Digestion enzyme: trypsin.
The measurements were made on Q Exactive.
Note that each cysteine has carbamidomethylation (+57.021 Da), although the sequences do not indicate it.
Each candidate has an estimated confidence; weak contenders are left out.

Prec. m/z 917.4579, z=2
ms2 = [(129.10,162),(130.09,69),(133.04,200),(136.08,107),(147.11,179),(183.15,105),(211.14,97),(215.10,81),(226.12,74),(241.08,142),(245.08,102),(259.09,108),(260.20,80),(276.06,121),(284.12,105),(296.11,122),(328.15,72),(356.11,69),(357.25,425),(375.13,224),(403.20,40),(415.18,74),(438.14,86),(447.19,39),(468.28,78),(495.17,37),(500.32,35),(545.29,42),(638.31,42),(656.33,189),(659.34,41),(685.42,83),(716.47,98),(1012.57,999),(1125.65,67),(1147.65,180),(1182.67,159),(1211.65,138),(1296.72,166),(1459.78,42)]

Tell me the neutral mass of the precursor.
1832.901 Da, obtained as 2 × (m/z − 1.00728).

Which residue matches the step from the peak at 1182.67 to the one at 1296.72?
That is a gap of 114.05, so it matches asparagine (N) (residue mass 114.04).

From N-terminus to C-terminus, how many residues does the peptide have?
The peptide is 16 residues long.

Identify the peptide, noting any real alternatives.
VDCYNGLPTESLQPIK (99%)

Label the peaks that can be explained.
129.10 = y1-H2O, 130.09 = y1-NH3, 133.04 = imm. C(cam), 136.08 = imm. Y, 147.11 = y1, 183.15 = internal LP-CO, 211.14 = internal LP, 215.10 = b2, 226.12 = internal QP, 260.20 = y2, 276.06 = internal DC, 328.15 = internal PTE, 357.25 = y3, 375.13 = b3, 415.18 = internal PTES, 438.14 = internal CYN, 468.28 = y4-NH3, 495.17 = internal CYNG, 656.33 = internal PTESLQ, 685.42 = y6, 1012.57 = y9, 1125.65 = y10, 1182.67 = y11, 1296.72 = y12, 1459.78 = y13

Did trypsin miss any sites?
No missed sites.

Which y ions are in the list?
y1, y2, y3, y6, y9, y10, y11, y12 and y13.